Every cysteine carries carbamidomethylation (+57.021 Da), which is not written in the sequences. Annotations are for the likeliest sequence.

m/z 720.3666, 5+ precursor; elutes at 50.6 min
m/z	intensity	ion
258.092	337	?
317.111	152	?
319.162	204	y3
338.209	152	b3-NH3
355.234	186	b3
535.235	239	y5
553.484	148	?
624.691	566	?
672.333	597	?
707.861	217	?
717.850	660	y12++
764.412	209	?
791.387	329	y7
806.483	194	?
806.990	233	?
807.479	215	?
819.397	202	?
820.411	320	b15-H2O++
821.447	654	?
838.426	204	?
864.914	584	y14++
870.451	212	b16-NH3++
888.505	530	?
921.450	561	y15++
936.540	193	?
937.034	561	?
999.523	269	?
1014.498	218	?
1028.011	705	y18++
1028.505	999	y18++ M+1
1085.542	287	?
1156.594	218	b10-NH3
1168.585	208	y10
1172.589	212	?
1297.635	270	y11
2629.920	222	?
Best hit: QLLFTADRVEPCIGGVIFFHETLYQKTDDGK [90%]
Monoisotopic mass: 3596.7974 Da; Precursor mass error: -0.2 ppm; From protein: Fructose-bisphosphate aldolase (ALDOA, C0H9I1); Position in protein: 61-91; Taxon: Salmo salar; Precursor neutral mass: 3596.797 Da; Residues the ladder does not order: Q1-L3, F4-I13, G14-V16, T22-Y24, Q25-K26, T27-D28, D29-K31

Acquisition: Sample origin: Salmo salar. The sample: material: skin mucus; time: 7 weeks of feeding. The peptides result from digestion with trypsin. These are HCD spectra acquired on Q Exactive.